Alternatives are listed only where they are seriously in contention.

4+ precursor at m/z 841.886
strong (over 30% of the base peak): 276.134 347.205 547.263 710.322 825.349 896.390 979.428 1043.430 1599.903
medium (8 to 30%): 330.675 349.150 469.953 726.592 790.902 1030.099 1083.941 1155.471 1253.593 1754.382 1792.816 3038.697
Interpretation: FAGVDDNPTITHKPWDTSEPLM(ox)ADYGWER
Certainty: 60%
Other possibilities: another sequence or form (40%)
Peak labels: 547.26 -> y4, 710.32 -> y5, 825.35 -> y6, 896.39 -> y7, 1043.43 -> y8, 276.13 -> b3, 979.43 -> y8-CH4SO

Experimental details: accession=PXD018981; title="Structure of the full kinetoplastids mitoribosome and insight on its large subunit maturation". Species listed for the study: Leishmania tarentolae and Trypanosoma cruzi cruzi. Digestion enzyme: trypsin. Instrument: Q Exactive, HCD.